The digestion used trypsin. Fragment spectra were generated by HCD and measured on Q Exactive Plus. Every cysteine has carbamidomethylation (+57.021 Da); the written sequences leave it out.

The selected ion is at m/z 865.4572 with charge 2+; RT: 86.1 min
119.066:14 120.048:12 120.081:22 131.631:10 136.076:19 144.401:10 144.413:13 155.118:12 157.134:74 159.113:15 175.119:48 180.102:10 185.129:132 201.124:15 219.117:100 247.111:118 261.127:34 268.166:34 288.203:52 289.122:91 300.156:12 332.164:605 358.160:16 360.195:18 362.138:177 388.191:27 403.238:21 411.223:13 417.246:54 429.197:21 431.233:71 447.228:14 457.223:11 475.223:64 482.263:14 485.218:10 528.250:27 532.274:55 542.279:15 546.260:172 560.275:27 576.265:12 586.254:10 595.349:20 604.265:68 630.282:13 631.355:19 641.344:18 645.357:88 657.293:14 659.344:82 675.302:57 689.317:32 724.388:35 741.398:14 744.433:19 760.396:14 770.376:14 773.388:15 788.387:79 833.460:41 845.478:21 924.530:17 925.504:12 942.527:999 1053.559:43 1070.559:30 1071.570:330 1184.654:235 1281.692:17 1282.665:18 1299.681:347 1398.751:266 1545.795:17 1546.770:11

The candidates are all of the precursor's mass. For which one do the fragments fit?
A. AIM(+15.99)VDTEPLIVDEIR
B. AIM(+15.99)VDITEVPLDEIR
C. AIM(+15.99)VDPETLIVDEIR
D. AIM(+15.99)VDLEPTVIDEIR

D

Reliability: firm
Ions assigned: {"157.134": "a2", "175.119": "y1", "185.129": "b2", "201.124": "internal-TV", "219.117": "internal-M(+15.99)V-CO", "247.111": "internal-M(+15.99)V", "261.127": "internal-IM(+15.99)", "268.166": "b3-CH4SO", "288.203": "y2", "332.164": "b3", "358.160": "internal-DLE", "360.195": "internal-IM(+15.99)V", "362.138": "internal-M(+15.99)VD", "403.238": "a4", "417.246": "y3", "431.233": "b4", "475.223": "internal-IM(+15.99)VD", "482.263": "b5-CH4SO", "528.250": "b5-H2O", "532.274": "y4", "546.260": "b5", "595.349": "b6-CH4SO", "645.357": "y5", "659.344": "b6", "724.388": "b7-CH4SO", "744.433": "y6", "760.396": "a7", "770.376": "b7-H2O", "788.387": "b7", "833.460": "precursor-CH4SO^2", "845.478": "y7", "925.504": "y8-NH3", "942.527": "y8", "1053.559": "y9-H2O", "1071.570": "y9", "1184.654": "y10", "1282.665": "y11-NH3", "1299.681": "y11", "1398.751": "y12", "1545.795": "y13"}